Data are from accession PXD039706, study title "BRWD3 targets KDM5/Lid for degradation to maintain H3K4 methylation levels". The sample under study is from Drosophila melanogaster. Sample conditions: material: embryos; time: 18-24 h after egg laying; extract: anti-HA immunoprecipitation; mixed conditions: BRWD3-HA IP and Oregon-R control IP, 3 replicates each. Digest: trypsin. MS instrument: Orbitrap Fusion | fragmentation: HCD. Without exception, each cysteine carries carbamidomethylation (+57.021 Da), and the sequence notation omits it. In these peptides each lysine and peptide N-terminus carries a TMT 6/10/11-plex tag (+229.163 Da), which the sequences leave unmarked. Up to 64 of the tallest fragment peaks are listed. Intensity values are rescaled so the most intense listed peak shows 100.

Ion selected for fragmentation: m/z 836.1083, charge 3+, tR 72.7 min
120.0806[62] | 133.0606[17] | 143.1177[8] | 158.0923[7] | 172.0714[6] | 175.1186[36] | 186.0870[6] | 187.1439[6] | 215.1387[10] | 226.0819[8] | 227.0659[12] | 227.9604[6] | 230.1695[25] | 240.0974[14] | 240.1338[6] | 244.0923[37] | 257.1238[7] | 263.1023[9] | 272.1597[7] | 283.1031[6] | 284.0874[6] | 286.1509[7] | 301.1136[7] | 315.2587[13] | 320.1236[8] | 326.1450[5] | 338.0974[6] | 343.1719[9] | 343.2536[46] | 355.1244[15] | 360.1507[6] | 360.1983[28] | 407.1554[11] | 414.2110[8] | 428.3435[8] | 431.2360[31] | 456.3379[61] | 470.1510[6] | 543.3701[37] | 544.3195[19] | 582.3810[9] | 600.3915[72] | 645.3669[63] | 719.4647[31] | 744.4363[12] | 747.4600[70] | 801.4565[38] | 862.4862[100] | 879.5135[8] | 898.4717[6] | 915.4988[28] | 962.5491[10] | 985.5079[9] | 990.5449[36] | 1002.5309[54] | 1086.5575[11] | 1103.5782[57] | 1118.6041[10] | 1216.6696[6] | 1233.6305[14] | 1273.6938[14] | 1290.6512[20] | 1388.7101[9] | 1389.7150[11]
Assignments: [(120.0806, "immonium F"), (158.0923, "y1-NH3"), (172.0714, "int(NG)"), (175.1186, "y1"), (186.0870, "int(GQ)"), (187.1439, "int(LT-CO)"), (215.1387, "int(LT)"), (230.1695, "intact tag"), (244.0923, "int(DQ)"), (257.1238, "int(QQ)"), (263.1023, "int(FD)"), (272.1597, "int(GLT)"), (286.1509, "y2-NH3"), (301.1136, "int(QDG)"), (315.2587, "a1"), (320.1236, "int(GFD)"), (343.1719, "y3-NH3"), (343.2536, "b1"), (360.1507, "int(TSNG)"), (360.1983, "y3"), (407.1554, "int(SGFD)"), (414.2110, "y4-NH3"), (428.3435, "a2"), (431.2360, "y4"), (456.3379, "b2"), (543.3701, "b3"), (544.3195, "y5"), (582.3810, "b4-H2O"), (600.3915, "b4"), (645.3669, "y6"), (719.4647, "a5"), (744.4363, "y7"), (747.4600, "b5"), (801.4565, "y8"), (862.4862, "b6"), (898.4717, "y9-NH3"), (915.4988, "y9"), (962.5491, "a7"), (985.5079, "y10-NH3"), (990.5449, "b7"), (1002.5309, "y10"), (1086.5575, "y11-NH3"), (1103.5782, "y11"), (1118.6041, "b8"), (1216.6696, "y12"), (1233.6305, "b9"), (1273.6938, "y13"), (1290.6512, "b10"), (1388.7101, "y14"), (1389.7150, "y14 isotope")]
Proposed sequence: LISGFDQQDGLTSNGVTLAGQR (confidence 99%)
Molecular formula: C104[13C]4H177N30[15N]O37 | Precursor mass error: +0.2 ppm | Intensity explained: 91% | Bonds covered: 20 of 21 | Species: Drosophila melanogaster